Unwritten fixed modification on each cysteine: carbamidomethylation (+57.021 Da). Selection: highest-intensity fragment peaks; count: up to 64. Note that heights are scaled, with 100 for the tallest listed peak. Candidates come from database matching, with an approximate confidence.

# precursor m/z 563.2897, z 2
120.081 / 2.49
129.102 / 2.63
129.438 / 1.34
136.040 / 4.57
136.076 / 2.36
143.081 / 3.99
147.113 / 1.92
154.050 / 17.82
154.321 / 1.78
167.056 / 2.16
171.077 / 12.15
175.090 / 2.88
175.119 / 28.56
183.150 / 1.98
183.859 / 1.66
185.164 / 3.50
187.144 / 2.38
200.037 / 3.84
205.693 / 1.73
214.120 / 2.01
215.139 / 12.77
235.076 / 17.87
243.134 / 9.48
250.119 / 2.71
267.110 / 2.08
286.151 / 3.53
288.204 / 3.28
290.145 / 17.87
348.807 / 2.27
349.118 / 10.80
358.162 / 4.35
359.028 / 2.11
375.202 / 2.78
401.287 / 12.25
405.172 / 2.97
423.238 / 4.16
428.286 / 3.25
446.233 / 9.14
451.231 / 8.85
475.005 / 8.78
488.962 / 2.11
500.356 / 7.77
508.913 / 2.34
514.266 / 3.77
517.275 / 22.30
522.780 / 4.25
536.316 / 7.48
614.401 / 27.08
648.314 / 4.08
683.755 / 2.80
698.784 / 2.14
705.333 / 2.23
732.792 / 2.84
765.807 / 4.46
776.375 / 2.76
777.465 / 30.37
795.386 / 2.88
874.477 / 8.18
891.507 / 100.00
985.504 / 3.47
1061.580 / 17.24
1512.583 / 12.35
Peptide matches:
1. SM(ox)NYNVLIR | very strong
Elemental formula: C48H80N14O15S
Ion assignments:
  136.076 imm Y
  171.077 b2-CH4SO
  175.119 y1
  214.120 int NV
  235.076 b2
  288.204 y2
  349.118 b3
  401.287 y3
  500.356 y4
  614.401 y5
  777.465 y6
  874.477 y7-NH3
  891.507 y7

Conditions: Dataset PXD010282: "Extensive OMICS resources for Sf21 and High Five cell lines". The study's record names Spodoptera frugiperda and Trichoplusia ni. The sample: strain: High Five; material: cells; extract: tryptic peptides, high pH reversed-phase prefractionated; method: MaxQuant Andromeda peak list, HCD FTMS. Peptides were generated by digestion with trypsin. Multiply charged fragments may be listed at their singly charged m/z, since the data were charge-deconvoluted.